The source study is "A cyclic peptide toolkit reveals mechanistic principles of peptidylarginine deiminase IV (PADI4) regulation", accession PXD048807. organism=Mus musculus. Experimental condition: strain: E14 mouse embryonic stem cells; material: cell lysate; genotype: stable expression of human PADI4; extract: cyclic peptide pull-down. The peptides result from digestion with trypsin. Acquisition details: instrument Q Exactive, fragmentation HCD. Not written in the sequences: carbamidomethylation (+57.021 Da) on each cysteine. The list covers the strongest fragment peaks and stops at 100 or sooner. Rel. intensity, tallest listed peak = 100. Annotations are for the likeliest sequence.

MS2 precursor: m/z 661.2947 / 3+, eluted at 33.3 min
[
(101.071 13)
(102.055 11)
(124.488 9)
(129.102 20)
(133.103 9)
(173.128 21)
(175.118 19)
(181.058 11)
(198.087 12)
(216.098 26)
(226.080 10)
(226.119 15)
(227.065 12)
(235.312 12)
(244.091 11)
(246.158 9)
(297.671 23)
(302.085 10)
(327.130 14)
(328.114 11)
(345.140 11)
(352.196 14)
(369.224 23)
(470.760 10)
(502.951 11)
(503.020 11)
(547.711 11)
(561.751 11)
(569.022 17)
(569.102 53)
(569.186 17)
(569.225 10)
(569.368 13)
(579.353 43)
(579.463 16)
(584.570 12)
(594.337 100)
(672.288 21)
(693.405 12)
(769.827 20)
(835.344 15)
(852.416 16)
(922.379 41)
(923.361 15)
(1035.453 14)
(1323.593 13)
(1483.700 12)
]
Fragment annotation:
a1+ 101.07
imm. E 102.06
y1+ 175.12
a2+ 216.10
b2-H2O+ 226.08
b2-NH3+ 227.07
b2+ 244.09
y2+ 246.16
b3-H2O+ 327.13
b3-NH3+ 328.11
b3+ 345.14
y9++ 561.75
y5+ 672.29
y13++ 769.83
y6+ 835.34
y7+ 922.38
y8+ 1035.45
y11+ 1323.59
Call: QDTVSQNSSLSYCHEAR
Conf.: 0.99
Elemental formula: C79H124N26O32S | Explained intensity: 34% | Bond coverage: 11 of 16 | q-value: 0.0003 | Residues whose order the peaks leave open: Q1-D2, S5-Q6, N7-S8, C13-E15